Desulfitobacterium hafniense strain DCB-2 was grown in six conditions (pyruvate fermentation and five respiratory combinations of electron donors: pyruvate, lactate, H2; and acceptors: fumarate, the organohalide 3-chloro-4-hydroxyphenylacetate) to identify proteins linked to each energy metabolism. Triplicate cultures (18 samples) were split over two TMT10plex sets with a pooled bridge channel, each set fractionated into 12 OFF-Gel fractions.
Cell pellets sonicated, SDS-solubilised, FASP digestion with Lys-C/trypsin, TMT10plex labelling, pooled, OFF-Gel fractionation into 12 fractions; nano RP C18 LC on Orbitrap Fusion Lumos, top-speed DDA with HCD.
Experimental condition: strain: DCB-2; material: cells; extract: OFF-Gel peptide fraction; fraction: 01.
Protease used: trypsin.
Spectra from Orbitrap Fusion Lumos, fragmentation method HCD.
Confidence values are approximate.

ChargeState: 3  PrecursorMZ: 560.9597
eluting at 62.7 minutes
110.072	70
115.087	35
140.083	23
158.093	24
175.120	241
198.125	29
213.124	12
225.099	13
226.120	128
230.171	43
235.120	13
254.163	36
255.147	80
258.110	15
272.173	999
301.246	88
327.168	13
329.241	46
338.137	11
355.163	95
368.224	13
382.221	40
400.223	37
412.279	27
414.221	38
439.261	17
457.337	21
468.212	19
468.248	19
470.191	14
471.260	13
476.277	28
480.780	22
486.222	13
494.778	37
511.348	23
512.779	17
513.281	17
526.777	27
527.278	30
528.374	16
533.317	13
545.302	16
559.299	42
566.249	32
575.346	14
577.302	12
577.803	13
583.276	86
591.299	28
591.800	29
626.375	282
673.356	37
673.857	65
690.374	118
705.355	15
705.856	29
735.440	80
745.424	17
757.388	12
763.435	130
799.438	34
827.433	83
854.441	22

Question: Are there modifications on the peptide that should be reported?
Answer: Yes, the peptide is modified: a TMT 6/10/11-plex tag on the N-terminus and oxidation on M2.

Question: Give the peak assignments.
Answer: 110.072 imm(H), 158.093 y_1-NH3, 175.120 y_1, 198.125 int(PQ-CO), 226.120 int(PQ), 230.171 tag ion, 235.120 int(HP), 254.163 y_2-H2O, 255.147 y_2-NH3, 258.110 int(QE), 272.173 y_2, 301.246 a_1, 329.241 b_1, 355.163 int(PQE), 412.279 b_2-CH4SO, 414.221 b_5++, 468.248 int(PQEI), 476.277 b_2, 486.222 int(QEID), 511.348 b_3-CH4SO, 526.777 b_7++, 527.278 b_7++ isotope, 575.346 b_3, 583.276 int(PQEID), 591.299 b_8++, 591.800 b_8++ isotope, 626.375 b_4-CH4SO, 690.374 b_4, 705.355 b_10++, 757.388 y_6, 763.435 b_5-CH4SO, 799.438 a_5, 827.433 b_5, 854.441 y_7

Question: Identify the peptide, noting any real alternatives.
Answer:
- [TMT6plex]-VM[Oxidation]VDHPQEIDPR, 0.99

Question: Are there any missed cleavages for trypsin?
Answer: Missed cleavages: none.